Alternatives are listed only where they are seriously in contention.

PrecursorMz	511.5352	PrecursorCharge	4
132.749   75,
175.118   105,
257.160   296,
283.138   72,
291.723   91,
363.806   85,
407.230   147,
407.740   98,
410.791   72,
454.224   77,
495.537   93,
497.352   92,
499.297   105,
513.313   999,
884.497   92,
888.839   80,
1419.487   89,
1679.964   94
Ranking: {"KRLVLC[+57.0215]M[+15.9949]ELAN[+0.9840]GKPQIR": 0.85}
Elemental formula: C87H155N27O25S2; Calculated monoisotopic mass: 2042.1129 Da; Share of listed intensity explained: 70%; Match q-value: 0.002; Species: Mus musculus
Fragment matches:
132.749   75 n/a,
175.118   105 y1,
257.160   296 y4++,
283.138   72 n/a,
291.723   91 n/a,
363.806   85 n/a,
407.230   147 y7++,
407.740   98 n/a,
410.791   72 n/a,
454.224   77 n/a,
495.537   93 precursor-CH4SO++++,
497.352   92 b4,
499.297   105 y9++,
513.313   999 y4,
884.497   92 y8,
888.839   80 n/a,
1419.487   89 n/a,
1679.964   94 n/a

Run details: Sample from Mus musculus. Recorded for this sample: strain: HEK293T (expression host); material: purified recombinant ADAMTSL2-Myc-6xHis protein. The peptides result from digestion with trypsin. Instrument = Q Exactive; fragmentation = HCD.